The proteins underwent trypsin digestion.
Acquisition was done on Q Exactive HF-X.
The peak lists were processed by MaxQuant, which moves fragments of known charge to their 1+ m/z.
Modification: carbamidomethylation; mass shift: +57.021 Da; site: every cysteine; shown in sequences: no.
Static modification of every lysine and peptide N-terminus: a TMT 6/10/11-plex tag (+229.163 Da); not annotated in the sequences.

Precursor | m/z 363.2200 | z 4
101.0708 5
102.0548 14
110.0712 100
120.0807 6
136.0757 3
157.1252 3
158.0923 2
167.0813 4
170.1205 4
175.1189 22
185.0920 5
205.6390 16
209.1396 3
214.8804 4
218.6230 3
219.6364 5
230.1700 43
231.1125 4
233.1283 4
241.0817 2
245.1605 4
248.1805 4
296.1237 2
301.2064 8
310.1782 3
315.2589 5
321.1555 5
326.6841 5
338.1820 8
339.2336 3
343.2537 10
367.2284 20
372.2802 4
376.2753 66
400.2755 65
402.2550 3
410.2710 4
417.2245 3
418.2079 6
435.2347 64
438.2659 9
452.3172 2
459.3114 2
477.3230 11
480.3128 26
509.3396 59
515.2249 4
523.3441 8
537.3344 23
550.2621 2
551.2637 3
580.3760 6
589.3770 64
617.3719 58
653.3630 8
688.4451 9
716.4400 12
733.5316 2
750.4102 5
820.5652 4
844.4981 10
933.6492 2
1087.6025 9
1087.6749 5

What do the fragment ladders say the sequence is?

The precursor ion at m/z 363.2200 carries charge 4+, so its neutral mass is 1448.851 Da.

b-ion ladder, read starting at the N-terminus, from a single proton (1.007):
b1 367.2284: +366.2211 = H with the terminal +229.16
b2 480.3128: +113.0844 = L/I
b3 617.3719: +137.0591 = H
b4 716.4400: +99.0681 = V
b5 844.4981: +128.0581 = Q
Final b -> MH+ less water: 587.35 = a gap of unknown composition

What the steps support is HLHVQ{587.35}; they leave the rest open. Read L as L or I.

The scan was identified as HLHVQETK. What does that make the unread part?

Gap 587.35 -> ETK(+229.16) (587.348)
The peptide's calculated mass is 1448.851 Da.

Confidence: 99%
Fragment ions:
mz,ion
110.0712,H immonium
376.2753,y1
589.3770,a3
617.3719,b3
230.1700,intact tag
480.3128,b2
367.2284,b1
102.0548,E immonium
716.4400,b4
477.3230,y2
844.4981,b5
688.4451,a4
101.0708,Q immonium
339.2336,a1
452.3172,a2
459.3114,y2-H2O